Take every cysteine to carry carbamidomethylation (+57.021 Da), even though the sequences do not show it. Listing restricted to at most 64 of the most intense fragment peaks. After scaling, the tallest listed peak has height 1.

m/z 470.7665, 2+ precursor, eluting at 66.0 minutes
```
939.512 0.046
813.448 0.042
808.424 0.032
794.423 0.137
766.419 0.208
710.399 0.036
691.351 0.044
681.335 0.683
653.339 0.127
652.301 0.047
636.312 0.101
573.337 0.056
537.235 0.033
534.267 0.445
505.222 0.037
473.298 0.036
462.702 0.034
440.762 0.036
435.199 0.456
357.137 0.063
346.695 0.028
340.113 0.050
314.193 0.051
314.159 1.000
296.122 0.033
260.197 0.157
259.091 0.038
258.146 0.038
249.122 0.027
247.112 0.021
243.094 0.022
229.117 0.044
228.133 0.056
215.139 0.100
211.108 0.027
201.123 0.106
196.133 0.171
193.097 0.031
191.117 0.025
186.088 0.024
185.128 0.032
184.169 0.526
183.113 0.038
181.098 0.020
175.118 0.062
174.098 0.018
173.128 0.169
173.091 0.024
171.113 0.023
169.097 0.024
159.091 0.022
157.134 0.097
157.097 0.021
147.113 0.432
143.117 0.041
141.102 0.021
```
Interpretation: RYDVFLK
Confidence in the match: 0.80
Alternatives: none close
Observed mass: 939.518 Da
Explained peaks:
```
939.512 0.046 n/a
813.448 0.042 n/a
808.424 0.032 n/a
794.423 0.137 b6
766.419 0.208 y6-H2O
710.399 0.036 n/a
691.351 0.044 n/a
681.335 0.683 b5
653.339 0.127 a5
652.301 0.047 n/a
636.312 0.101 n/a
573.337 0.056 n/a
537.235 0.033 n/a
534.267 0.445 b4
505.222 0.037 n/a
473.298 0.036 n/a
462.702 0.034 n/a
440.762 0.036 n/a
435.199 0.456 b3
357.137 0.063 n/a
346.695 0.028 n/a
340.113 0.050 n/a
314.193 0.051 n/a
314.159 1.000 n/a
296.122 0.033 n/a
260.197 0.157 y2
259.091 0.038 n/a
258.146 0.038 n/a
249.122 0.027 n/a
247.112 0.021 n/a
243.094 0.022 n/a
229.117 0.044 n/a
228.133 0.056 n/a
215.139 0.100 n/a
211.108 0.027 n/a
201.123 0.106 n/a
196.133 0.171 n/a
193.097 0.031 n/a
191.117 0.025 n/a
186.088 0.024 n/a
185.128 0.032 n/a
184.169 0.526 n/a
183.113 0.038 n/a
181.098 0.020 n/a
175.118 0.062 n/a
174.098 0.018 n/a
173.128 0.169 n/a
173.091 0.024 n/a
171.113 0.023 n/a
169.097 0.024 n/a
159.091 0.022 n/a
157.134 0.097 n/a
157.097 0.021 n/a
147.113 0.432 y1
143.117 0.041 n/a
141.102 0.021 n/a
```

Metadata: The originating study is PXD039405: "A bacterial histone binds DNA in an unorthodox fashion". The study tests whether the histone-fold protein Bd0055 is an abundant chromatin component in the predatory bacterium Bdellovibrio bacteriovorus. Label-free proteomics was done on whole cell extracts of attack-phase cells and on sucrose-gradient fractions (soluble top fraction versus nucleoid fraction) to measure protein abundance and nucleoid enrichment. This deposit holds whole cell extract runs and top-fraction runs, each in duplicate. Recorded for this sample: organism: Bdellovibrio bacteriovorus; material: cells; extract: whole cell extract; method: Q Exactive, HCD, 120 min gradient. Proteins were digested with trypsin. Fragmented using HCD.